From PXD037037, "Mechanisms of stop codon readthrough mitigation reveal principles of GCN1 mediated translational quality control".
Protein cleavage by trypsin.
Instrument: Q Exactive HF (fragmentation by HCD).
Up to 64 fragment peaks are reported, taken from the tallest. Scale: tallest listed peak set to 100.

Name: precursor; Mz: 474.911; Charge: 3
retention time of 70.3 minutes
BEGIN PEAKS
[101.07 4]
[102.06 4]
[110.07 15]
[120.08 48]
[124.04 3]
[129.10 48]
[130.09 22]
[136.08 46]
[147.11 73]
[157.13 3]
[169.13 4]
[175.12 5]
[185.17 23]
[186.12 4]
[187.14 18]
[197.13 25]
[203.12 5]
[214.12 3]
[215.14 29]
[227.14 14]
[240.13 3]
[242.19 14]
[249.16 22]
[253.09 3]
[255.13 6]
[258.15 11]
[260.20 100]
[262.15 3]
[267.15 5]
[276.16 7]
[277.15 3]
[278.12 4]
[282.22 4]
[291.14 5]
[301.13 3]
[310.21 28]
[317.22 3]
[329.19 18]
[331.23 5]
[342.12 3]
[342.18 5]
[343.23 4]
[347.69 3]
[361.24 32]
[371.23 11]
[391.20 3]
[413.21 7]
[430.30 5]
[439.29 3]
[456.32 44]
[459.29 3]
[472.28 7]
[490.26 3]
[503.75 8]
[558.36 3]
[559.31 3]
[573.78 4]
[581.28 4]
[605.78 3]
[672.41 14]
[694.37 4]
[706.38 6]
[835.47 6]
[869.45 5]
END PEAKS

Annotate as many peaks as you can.
147.11 y1
129.10 y1-H2O
120.08 F immonium
136.08 Y immonium
185.17 a2
130.09 y1-NH3
110.07 H immonium
242.19 a3
258.15 y2-H2O
503.75 y8(2+)
472.28 y4
276.16 y2
706.38 y6
869.45 y7
573.78 y10-CH4SO(2+)
102.06 E immonium
559.31 y5
342.12 int(GM[Oxidation]H)
605.78 y10(2+)

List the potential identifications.
1. VIGM[Oxidation]HYFSPVEK (confidence 99%)
Likely also present: LYNVQALK/2 at m/z 474.78, with y2 260.20, b2 277.15, y3 331.23, y4 459.29, y5 558.36, y6 672.41, y7 835.47